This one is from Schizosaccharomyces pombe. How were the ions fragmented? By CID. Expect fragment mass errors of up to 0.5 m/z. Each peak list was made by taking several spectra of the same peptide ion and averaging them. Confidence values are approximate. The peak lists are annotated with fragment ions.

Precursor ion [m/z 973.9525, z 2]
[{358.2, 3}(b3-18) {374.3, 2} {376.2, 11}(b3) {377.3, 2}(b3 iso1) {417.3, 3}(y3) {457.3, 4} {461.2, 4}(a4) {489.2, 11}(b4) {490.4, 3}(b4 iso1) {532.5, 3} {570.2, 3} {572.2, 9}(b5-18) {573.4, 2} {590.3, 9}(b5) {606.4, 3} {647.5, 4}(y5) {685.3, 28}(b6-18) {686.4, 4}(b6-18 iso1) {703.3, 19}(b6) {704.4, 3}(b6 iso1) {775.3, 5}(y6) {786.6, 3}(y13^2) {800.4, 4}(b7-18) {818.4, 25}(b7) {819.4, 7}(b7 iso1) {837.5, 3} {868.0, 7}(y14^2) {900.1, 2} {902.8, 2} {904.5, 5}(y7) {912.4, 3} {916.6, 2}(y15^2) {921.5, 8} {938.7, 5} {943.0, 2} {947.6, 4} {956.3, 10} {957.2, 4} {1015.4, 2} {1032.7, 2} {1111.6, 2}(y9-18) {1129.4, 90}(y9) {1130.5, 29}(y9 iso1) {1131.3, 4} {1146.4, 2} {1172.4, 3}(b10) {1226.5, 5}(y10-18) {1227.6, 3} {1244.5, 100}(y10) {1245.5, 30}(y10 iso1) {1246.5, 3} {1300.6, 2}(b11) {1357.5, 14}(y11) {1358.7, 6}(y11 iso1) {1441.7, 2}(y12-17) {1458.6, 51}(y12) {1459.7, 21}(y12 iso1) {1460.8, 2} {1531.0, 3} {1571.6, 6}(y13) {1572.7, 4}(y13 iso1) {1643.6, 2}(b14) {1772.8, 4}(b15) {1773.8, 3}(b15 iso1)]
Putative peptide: DPYITIDPQEQDDLER
ID confidence: 0.99
Modified residues: none
Formula: C83H127N21O33
Explained intensity: 87%
Cleavages seen: 13 of 15
Source protein: Uncharacterized WD repeat-containing protein C17D11.16 (SPBC1711.16, Q9P775)
Location: 121-136